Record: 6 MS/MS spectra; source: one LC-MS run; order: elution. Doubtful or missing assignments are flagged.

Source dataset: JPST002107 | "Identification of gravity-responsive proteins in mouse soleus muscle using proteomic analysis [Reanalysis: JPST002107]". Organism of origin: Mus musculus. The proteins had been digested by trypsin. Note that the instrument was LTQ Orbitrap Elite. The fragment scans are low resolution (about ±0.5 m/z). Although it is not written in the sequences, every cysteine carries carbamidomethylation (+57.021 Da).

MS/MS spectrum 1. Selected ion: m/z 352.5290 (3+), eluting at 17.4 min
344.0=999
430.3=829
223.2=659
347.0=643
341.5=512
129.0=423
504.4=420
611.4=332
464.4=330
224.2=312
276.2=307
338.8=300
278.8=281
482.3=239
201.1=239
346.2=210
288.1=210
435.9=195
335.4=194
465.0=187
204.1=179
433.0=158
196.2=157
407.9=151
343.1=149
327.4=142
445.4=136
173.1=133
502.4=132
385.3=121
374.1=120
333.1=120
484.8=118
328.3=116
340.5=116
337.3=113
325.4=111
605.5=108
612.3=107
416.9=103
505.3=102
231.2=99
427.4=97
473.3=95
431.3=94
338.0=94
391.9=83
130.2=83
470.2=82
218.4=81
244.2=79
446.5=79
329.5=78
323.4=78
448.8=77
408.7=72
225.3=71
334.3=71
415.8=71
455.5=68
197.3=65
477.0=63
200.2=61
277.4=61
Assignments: nothing assigned
Shortlist: no confident match

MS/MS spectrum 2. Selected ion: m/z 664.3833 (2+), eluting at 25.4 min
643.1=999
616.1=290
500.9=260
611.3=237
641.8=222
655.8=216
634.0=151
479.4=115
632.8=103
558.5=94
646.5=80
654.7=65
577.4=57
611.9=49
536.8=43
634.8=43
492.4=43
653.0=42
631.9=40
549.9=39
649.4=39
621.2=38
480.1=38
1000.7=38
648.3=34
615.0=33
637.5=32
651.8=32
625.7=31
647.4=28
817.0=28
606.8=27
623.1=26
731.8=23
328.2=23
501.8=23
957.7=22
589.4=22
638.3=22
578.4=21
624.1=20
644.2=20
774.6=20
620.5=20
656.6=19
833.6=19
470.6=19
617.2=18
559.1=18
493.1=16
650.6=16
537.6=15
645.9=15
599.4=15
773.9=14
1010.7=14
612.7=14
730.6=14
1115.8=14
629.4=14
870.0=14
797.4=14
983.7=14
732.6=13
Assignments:
  328.2 b3
  500.9 y9 2+
  558.5 y10 2+
  589.4 y5
  611.3 b6
  615.0 y11 2+
  774.6 y7
  1000.7 y9
Shortlist:
1. VLDPEGKGTIKK(carb) (prob. 0.50)
2. VLDPEGKGTIK(carb)K (prob. 0.40)

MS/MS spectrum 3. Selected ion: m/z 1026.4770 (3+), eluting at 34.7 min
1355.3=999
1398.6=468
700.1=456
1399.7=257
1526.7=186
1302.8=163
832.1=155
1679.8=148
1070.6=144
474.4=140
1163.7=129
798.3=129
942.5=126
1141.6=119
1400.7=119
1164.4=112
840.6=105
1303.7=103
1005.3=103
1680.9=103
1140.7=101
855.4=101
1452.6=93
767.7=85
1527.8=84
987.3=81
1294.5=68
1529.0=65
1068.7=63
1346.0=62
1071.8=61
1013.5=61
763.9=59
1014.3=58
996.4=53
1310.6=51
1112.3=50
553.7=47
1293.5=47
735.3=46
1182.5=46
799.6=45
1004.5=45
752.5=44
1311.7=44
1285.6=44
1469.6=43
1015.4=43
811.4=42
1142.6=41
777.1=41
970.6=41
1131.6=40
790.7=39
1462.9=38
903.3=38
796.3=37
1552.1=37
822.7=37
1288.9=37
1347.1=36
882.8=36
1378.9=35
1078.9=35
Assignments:
  474.4 y4
  700.1 y16 2+
  735.3 y17 2+
  763.9 y18 2+
  767.7 b18-H2O 2+ or b18-NH3 2+
  798.3 y8
  840.6 b20 2+ or y20-NH3 2+
  855.4 y9
  942.5 y10
  1004.5 b24 2+
  1013.5 y11
  1070.6 y12
  1131.6 b28-H2O 2+
  1140.7 b28 2+
  1141.6 y13
  1142.6 y13 iso1
  1285.6 y15
  1302.8 b32 2+
  1398.6 y16
  1399.7 y16 iso1
  1469.6 y17
  1526.7 y18
  1527.8 y18 iso1
  1679.8 b20
  1680.9 b20 iso1
Shortlist:
1. GP(ox)SGAP(ox)GPDGNKGEAGAVGAP(ox)GSAGASGPGGLP(ox)GER (prob. 0.20)
2. GPSGAP(ox)GP(ox)DGNKGEAGAVGAP(ox)GSAGASGPGGLP(ox)GER (prob. 0.15)

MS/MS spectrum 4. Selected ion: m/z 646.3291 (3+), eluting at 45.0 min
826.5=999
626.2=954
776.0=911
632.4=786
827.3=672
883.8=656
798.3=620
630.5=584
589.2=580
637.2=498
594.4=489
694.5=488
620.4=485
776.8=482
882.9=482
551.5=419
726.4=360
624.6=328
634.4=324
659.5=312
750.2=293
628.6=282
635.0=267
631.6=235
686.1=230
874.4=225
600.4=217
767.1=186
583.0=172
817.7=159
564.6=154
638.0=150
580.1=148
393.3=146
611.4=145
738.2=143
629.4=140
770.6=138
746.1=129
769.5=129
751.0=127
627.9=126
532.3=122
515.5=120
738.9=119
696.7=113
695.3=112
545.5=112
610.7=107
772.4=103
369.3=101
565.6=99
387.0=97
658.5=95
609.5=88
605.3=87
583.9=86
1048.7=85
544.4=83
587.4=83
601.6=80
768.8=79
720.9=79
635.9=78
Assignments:
  369.3 y3-H2O or b3-H2O
  393.3 y6 2+
  515.5 y8 2+
  532.3 b4-H2O
  551.5 y13 3+
  580.1 y9 2+
  589.2 y14 3+
  611.4 y5-H2O
  630.5 y10 2+
  694.5 y11 2+
  776.0 y12 2+ or b12 2+
  826.5 y13 2+
  882.9 y14 2+
Shortlist:
1. (carb)-ELTYQTEEDRKNVLR (prob. 0.80)

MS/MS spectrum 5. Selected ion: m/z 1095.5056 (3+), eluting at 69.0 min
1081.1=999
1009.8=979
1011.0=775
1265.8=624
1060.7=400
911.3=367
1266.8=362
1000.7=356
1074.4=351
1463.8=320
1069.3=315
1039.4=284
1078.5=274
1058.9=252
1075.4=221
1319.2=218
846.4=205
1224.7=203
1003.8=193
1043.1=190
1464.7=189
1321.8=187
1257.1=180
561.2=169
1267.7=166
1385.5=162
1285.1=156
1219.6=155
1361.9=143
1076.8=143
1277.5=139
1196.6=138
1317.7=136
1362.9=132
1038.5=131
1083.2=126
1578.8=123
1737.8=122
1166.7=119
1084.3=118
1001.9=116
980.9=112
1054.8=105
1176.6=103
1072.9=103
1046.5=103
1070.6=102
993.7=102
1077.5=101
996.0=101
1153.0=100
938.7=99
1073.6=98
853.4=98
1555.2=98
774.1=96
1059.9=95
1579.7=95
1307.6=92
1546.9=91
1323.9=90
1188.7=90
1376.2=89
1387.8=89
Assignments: nothing assigned
Shortlist: no reliable match

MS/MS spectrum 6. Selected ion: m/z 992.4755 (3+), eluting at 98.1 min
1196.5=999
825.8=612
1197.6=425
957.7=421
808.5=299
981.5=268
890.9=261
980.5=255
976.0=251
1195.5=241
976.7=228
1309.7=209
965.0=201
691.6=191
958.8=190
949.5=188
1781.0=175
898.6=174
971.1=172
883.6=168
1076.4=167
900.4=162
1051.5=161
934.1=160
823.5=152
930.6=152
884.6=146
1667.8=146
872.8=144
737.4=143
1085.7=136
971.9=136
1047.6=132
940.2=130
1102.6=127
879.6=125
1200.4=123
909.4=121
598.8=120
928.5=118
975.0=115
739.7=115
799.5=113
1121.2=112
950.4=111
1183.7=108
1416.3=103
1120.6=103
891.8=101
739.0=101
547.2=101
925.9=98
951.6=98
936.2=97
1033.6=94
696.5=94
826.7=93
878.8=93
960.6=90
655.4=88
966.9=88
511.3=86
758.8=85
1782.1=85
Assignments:
  825.8 b16-H2O 2+
  883.6 y7
  890.9 b17 2+
  928.5 y16 2+
  930.6 b18-H2O 2+
  1033.6 b10
  1102.6 b11-H2O
  1120.6 b11
  1195.5 y10
  1667.8 b16
  1781.0 b17
  1782.1 b17 iso1
Shortlist:
1. VTATYNQSPASFLSSILPSQPDYCNSK (prob. 0.35)